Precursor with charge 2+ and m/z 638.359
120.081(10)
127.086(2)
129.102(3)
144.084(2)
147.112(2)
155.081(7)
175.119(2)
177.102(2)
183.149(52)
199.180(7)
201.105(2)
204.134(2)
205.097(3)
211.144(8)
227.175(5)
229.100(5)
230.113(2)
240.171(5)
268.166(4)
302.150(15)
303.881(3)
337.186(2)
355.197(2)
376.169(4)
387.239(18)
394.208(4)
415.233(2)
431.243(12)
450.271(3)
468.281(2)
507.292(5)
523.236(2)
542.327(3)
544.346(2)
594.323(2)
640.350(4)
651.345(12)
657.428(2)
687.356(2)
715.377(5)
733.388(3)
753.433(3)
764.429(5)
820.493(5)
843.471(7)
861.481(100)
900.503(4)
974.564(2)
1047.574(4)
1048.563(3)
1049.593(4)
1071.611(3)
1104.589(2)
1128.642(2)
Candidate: FGPIPLGSLGW(kyn)K
Confidence in the match: 0.90
Other possibilities: -
Mods: oxidation to kynurenine on W11 | Molecular formula: C62H94N14O15 | Monoisotopic mass: 1274.7023 Da | Share of listed intensity explained: 77% | Backbone bonds with an ion: 11 of 11 | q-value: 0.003 | Protein match: NADH dehydrogenase [ubiquinone] 1 alpha subcomplex subunit 9, mitochondrial (NDUFA9, Q16795) | Organism: Homo sapiens | Precursor neutral mass: 1274.703 Da
Fragment annotation:
imm F 120.081
int GP-CO 127.086
y1-H2O+ 129.102
y1+ 147.112
int GP 155.081
a2+ 177.102
int PI-CO 183.149
b2+ 205.097
int PI 211.144
int GPI 268.166
b3+ 302.150
y2+ 337.186
int PLGS 355.197
a4+ 387.239
y3+ 394.208
b4+ 415.233
y8++ 431.243
int PLGSL 468.281
y4+ 507.292
y5+ 594.323
y6+ 651.345
y7+ 764.429
y8-H2O+ 843.471
y8+ 861.481
y9+ 974.564
y10+ 1071.611
y11+ 1128.642

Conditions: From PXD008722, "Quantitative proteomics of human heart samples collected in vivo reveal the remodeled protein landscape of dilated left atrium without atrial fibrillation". Source species: Homo sapiens. Sample conditions: material: right atrium biopsy; clinical group: mitral valve regurgitation; fraction: 7. The protease here was trypsin. These are HCD spectra acquired on Q Exactive.